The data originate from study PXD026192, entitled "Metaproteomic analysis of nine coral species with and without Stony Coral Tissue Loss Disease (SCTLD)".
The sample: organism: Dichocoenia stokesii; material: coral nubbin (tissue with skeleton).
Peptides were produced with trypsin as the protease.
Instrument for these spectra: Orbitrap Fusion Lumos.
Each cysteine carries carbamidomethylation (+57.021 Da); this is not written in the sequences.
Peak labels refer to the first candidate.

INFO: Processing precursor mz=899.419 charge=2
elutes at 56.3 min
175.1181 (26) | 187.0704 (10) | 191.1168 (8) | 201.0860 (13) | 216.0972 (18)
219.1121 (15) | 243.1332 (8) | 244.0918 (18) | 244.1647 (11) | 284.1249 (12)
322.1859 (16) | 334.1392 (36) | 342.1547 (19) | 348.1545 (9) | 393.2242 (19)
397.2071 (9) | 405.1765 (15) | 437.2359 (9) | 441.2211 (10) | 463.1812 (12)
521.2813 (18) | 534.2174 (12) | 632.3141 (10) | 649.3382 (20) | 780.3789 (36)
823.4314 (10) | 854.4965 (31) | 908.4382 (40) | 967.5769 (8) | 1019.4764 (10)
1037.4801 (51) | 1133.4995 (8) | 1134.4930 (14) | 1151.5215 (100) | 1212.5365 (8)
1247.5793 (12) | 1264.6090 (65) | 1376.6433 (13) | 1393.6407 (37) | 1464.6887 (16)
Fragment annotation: 175.1181 (y1 +R), 322.1859 (y2 +F), 393.2242 (y3 +A), 521.2813 (y4 +Q), 649.3382 (y5 +Q), 780.3789 (y6 +M), 908.4382 (y7 +Q), 1037.4801 (y8 +E), 1151.5215 (y9 +N), 1264.6090 (y10 +L), 1393.6407 (y11 +E), 1464.6887 (y12 +A), 187.0704 (b2 +AD), 334.1392 (b3 +F), 405.1765 (b4 +A), 534.2174 (b5 +E), 632.3141 (y5-NH3), 1019.4764 (y8-H2O), 1134.4930 (y9-NH3), 1247.5793 (y10-NH3), 191.1168 (int. FA-CO), 201.0860 (int. AE), 216.0972 (int. NE-CO), 219.1121 (int. FA), 243.1332 (int. EL), 244.0918 (int. NE), 348.1545 (int. FAE), 463.1812 (int. DFAE)
Call: ADFAELNEQMQQAFR
Confidence: near certain
PTMs: none; Calculated mass: 1796.8152 Da; Matched intensity: 82%; Bonds covered: 13 of 14; Neutral mass: 1796.823 Da; Stretches of unproven order: A1-D2